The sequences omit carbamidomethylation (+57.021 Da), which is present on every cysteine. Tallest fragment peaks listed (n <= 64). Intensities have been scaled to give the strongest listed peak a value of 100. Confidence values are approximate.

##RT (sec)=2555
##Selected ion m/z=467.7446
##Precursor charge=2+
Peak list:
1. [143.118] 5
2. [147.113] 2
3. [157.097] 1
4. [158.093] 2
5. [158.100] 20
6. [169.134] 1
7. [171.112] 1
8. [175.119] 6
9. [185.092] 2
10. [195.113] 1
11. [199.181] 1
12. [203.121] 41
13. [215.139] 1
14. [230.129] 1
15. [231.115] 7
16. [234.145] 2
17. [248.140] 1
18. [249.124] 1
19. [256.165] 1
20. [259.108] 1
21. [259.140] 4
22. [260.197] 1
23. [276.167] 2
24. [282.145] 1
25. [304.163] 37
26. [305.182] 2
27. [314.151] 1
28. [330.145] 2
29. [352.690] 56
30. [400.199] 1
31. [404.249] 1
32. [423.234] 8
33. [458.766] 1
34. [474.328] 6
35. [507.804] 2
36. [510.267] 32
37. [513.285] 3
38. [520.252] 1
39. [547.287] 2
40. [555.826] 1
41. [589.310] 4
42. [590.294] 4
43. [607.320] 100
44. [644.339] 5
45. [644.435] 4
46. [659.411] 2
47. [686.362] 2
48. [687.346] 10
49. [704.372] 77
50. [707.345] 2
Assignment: MVPPSFTR 99%
Modified residues: none; Calculated mass: 933.4742 Da; Precursor error: +0.5 ppm; Protein match: Titin (Ttn, A2ASS6); Protein positions: 6685-6692; Taxon: Mus musculus; Measured neutral mass: 933.475 Da
Fragment matches:
m/z 157.097: int PS-CO
m/z 158.093: y(1)-NH3
m/z 175.119: y(1)
m/z 185.092: int PS
m/z 195.113: int PP
m/z 203.121: a(2)
m/z 231.115: b(2)
m/z 249.124: int FT
m/z 259.140: y(2)-NH3
m/z 276.167: y(2)
m/z 282.145: int PPS
m/z 304.163: y(5)(2+)
m/z 352.690: y(6)(2+)
m/z 423.234: y(3)
m/z 510.267: y(4)
m/z 589.310: y(5)-H2O
m/z 590.294: y(5)-NH3
m/z 607.320: y(5)
m/z 686.362: y(6)-H2O
m/z 687.346: y(6)-NH3
m/z 704.372: y(6)

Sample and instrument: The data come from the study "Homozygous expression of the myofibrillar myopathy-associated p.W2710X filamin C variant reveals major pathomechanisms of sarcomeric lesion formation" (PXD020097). Sample origin: Mus musculus. Digestion of the proteins employed trypsin. Instrument for these spectra: Q Exactive.